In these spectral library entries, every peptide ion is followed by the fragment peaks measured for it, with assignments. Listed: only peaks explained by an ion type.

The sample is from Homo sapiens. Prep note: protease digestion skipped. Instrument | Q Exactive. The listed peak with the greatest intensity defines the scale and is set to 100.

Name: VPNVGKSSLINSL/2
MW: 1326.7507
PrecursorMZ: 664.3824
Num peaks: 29
132.102 8 y1+
169.133 21 a2+
197.128 16 b2+
201.123 8 y2-H2O+
202.082 33 internal-NS
212.103 27 internal-PN
219.134 46 y2+
311.171 39 b3+
315.166 22 y3-H2O+
316.148 14 y3-NH3+
333.177 24 y3+
382.245 17 a4+
410.239 21 b4+
595.353 8 b6+
605.842 11 y12-H2O++
864.493 9 b9-H2O+
882.503 41 b9+
918.526 61 y9+
995.588 72 b10+
1000.561 14 y10-NH3+
1017.593 21 y10+
1092.602 17 b11-NH3+
1109.629 43 b11+
1114.606 14 y11-NH3+
1131.636 55 y11+
1178.640 14 b12-H2O+
1211.659 52 y12-NH3+
1228.689 100 y12+
1327.750 62 precursor+
Certainty: almost certain

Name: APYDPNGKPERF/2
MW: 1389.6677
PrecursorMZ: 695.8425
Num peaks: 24
136.074 2 imm(Y)
141.102 5 a2+
169.097 6 b2+
233.128 1 internal-PY-CO
261.123 1 internal-PY
322.185 2 y2+
332.160 2 b3+
376.150 11 internal-PYD
397.218 2 internal-PNGK
447.187 18 b4+
464.235 2 y8-NH3++
548.282 16 y4+
613.301 2 b11++
676.382 1 y5+
687.330 2 precursor-NH3++
733.395 3 y6+
843.396 3 b8+
847.444 4 y7+
927.465 2 y8-NH3+
944.494 100 y8+
1059.519 21 y9+
1222.579 18 y10+
1319.636 34 y11+
1390.670 84 precursor+
Certainty: almost certain

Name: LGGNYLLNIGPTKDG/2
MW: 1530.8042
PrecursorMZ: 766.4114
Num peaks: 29
136.076 12 imm(Y)
171.112 9 b2+
172.071 4 internal-GN
228.134 10 b3+
319.161 10 y3+
327.203 10 internal-PTK
341.221 7 internal-LLN
342.177 16 b4+
384.222 8 internal-GPTK
392.157 7 internal-GGNY
477.244 12 a5+
488.214 31 b5-NH3+
499.251 10 y5-H2O+
505.241 16 b5+
517.262 41 y5+
556.275 9 y6-H2O+
574.283 91 y6+
590.331 6 a6+
601.297 28 b6-NH3+
618.324 12 b6+
669.357 7 y7-H2O+
687.370 36 y7+
714.381 6 b7-NH3+
731.414 8 b7+
801.408 66 y8+
914.492 100 y9+
1027.582 80 y10+
1190.647 45 y11+
1418.737 15 y14+
Certainty: almost certain

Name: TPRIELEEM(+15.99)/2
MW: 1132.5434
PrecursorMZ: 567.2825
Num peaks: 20
166.053 54 y1+
277.085 37 y2-H2O+
295.095 7 y2+
406.127 6 y3-H2O+
440.298 2 a4+
468.294 4 b4+
535.280 7 precursor-CH4SO++
569.340 4 a5+
580.311 2 b5-NH3+
597.335 37 b5+
682.422 8 a6+
710.419 37 b6+
738.419 2 internal-PRIELE
811.467 25 a7+
821.455 4 b7-H2O+
839.463 100 b7+
940.514 29 a8+
950.499 6 b8-H2O+
951.479 3 b8-NH3+
968.510 68 b8+
Certainty: almost certain